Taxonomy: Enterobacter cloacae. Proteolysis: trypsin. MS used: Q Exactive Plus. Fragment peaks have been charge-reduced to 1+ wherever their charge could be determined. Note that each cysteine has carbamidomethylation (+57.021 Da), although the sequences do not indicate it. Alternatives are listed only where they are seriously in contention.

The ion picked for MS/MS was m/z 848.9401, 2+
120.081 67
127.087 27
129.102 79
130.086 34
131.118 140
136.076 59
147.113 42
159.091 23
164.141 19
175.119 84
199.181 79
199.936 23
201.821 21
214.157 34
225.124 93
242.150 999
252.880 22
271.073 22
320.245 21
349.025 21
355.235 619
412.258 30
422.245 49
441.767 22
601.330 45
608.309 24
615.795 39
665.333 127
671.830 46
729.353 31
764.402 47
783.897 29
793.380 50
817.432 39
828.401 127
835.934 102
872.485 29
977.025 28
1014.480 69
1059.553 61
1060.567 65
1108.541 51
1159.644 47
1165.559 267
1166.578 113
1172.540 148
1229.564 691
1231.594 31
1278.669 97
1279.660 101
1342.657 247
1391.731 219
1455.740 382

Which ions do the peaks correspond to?
y1 147.113
y3 422.245
y5 608.309
y6 665.333
y7 828.401
y8 1014.480
y10 1172.540
y11 1229.564
y12 1342.657
y12²⁺ 671.830
y13 1455.740
b2 242.150
b3 355.235
y1-H2O 129.102
y1-NH3 130.086
y6-CH4SO 601.330
y10-CH4SO 1108.541
y13-CH4SO 1391.731
y14-NH3²⁺ 783.897
b2-NH3 225.124
a2 214.157
int(QLIG) 412.258
imm(Y) 136.076
imm(W) 159.091

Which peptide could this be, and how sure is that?
IQLIGGTWYGGEM(ox)KK - 99%